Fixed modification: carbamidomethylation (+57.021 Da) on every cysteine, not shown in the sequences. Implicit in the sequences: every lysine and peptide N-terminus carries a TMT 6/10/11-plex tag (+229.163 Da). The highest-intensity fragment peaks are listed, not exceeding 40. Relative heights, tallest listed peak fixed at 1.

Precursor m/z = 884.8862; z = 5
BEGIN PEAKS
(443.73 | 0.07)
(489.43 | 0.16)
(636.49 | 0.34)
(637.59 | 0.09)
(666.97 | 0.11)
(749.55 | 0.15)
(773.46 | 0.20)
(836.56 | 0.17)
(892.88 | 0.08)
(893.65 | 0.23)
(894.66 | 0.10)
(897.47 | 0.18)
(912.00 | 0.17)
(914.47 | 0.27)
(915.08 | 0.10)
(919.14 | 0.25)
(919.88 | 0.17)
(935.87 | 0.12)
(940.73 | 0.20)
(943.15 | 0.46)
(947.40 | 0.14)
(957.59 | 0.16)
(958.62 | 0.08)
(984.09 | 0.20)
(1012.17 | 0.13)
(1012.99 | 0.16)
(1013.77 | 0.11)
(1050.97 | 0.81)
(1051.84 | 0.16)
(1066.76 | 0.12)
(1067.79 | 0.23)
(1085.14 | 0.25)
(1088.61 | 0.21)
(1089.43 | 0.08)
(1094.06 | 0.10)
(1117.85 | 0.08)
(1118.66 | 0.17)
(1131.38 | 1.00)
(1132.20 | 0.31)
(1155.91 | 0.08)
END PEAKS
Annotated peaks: 443.73 b6 2+ | 489.43 y2 | 636.49 y3 | 637.59 y3 iso1 | 749.55 y4 | 773.46 b5 | 836.56 y5 | 893.65 y6 | 894.66 y6 iso1 | 957.59 b7 | 958.62 b7 iso1 | 1050.97 b22 3+ | 1117.85 y23 3+ | 1131.38 b24 3+
Peptide call: DLADELALVDVMEDKLKGEMMDLQHGSLFLK
P(correct): 90%
Other possibilities: none
Modified residues: only the fixed ones; Calculated mass: 4419.3915 Da; Error: +0.7 ppm; Explained intensity: 44%; Bonds covered: 11 of 30; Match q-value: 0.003; From protein: L-lactate dehydrogenase A chain (Ldha, P06151); Location: 43-73; Species: Mus musculus; Precursor neutral mass: 4419.395 Da; Order not shown by the fragments: D1-E5, V9-D22, L23-Q24, L30-K31

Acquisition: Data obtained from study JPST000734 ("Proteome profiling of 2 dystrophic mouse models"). Source species: Mus musculus. The sample: strain: C57BL/6 background; material: tibialis anterior muscle; health: mixed: healthy and Duchenne muscular dystrophy models; time: 16 weeks of age; multiplexed genotypes: wild type, mdx, mdx52 (3 mice each). Protease for the digest: trypsin. Mass spectrometer: Q Exactive. Fragmentation method: CID. Low-resolution MS/MS; allow 0.5 m/z on fragment masses.